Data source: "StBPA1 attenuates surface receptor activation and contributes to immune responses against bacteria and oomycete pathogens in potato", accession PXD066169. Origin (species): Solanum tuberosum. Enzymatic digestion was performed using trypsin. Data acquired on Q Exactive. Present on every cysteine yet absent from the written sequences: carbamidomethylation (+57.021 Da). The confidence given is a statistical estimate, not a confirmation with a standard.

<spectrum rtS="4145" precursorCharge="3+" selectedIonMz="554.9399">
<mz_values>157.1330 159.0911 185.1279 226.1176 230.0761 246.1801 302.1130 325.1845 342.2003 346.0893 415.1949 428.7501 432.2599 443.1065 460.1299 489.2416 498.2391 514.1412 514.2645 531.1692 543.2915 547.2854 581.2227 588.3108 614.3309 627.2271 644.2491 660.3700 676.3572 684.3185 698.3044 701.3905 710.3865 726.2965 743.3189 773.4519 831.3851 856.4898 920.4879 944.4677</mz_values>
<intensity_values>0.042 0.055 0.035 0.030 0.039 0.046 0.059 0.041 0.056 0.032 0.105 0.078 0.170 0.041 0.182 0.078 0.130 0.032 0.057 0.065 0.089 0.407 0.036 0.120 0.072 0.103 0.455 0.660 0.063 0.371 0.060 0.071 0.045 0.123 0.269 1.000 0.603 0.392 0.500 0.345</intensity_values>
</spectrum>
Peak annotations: 246.1801 y2 +VK, 432.2599 y3 +W, 547.2854 y4 +D, 660.3700 y5 +L, 773.4519 y6 +L, 920.4879 y7 +M(ox), 185.1279 b2 +LA, 644.2491 b6, 743.3189 b7 +V, 856.4898 y7-CH4SO, 627.2271 b6-NH3, 726.2965 b7-NH3, 157.1330 a2, 230.0761 int ND, 302.1130 int DW, 342.2003 int LLD, 346.0893 int DDD, 415.1949 int LDW, 460.1299 int NDDD, 514.2645 int LDWV, 159.0911 W immonium
ID: LANDDDVM(ox)LLDWVK
ID confidence: 99%
PTMs: oxidation on M8 | Mass error: +0.5 ppm | Share of listed intensity explained: 67% | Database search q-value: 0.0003 | Neutral mass: 1661.798 Da